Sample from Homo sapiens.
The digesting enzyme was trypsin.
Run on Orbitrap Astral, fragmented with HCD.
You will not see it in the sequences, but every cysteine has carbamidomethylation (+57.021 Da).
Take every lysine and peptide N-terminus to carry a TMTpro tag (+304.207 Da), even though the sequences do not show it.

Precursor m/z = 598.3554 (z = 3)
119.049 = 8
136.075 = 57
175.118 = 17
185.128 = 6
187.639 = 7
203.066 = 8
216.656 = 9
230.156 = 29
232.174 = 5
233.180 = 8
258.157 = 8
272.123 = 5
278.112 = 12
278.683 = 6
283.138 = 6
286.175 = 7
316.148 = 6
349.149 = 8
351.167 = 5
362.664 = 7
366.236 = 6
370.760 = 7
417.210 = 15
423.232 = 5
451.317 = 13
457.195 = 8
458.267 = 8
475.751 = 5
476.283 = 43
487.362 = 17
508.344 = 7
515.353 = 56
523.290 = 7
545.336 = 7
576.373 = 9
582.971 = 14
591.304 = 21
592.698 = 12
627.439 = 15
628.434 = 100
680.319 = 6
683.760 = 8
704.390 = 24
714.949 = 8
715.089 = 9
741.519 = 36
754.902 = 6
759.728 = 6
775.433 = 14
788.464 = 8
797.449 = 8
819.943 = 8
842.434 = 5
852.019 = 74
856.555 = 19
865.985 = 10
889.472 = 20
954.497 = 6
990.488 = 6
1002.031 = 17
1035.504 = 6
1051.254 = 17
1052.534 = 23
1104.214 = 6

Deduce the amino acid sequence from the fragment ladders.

The precursor ion (m/z 598.3554, charge 3+) has a neutral mass of 1792.044 Da.

In the y series, reading runs from the C-terminus and begins at water plus a proton (19.018):
y1 175.118: +156.100 = R
y ion 476.283: +301.165 = a gap of unknown composition
y ion 591.304: +115.021 = D
y ion 704.390: +113.086 = L/I
y ion 775.433: +71.043 = A
y ion 889.472: +114.039 = N
y ion 1052.534: +163.062 = Y
From: last y ion; to: whole peptide (MH+); difference: 740.52 = a gap of unknown composition

Start at 1.007 (a proton) and follow the b series from the N-terminus:
b2 515.353: +514.346 = a gap, perhaps L/I + P, after taking off the terminal +304.21
b3 628.434: +113.081 = L/I
b4 741.519: +113.085 = L/I

The steps fix <gap 514.346>LLYNALD<gap 301.165>R, where a mass stands for residues that they leave open. Read L as L or I.

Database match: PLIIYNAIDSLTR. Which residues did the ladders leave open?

(+304.21)-PL accounts for the 514.346 gap (calc. 514.344).
SLT accounts for the 301.165 gap (calc. 301.164).
Its calculated mass is 1792.042 Da, and the precursor gives 1792.044.

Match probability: 0.99
Assigned peaks:
m/z 175.118: y1
m/z 476.283: y4
m/z 591.304: y5
m/z 704.390: y6
m/z 775.433: y7
m/z 889.472: y8
m/z 1052.534: y9
m/z 515.353: b2
m/z 628.434: b3
m/z 741.519: b4
m/z 258.157: y2-18
m/z 458.267: y4-18
m/z 1035.504: y9-17
m/z 487.362: a2
m/z 185.128: internal AI
m/z 203.066: internal DS
m/z 278.112: internal YN
m/z 316.148: internal IDS
m/z 349.149: internal YNA
m/z 136.075: Y immonium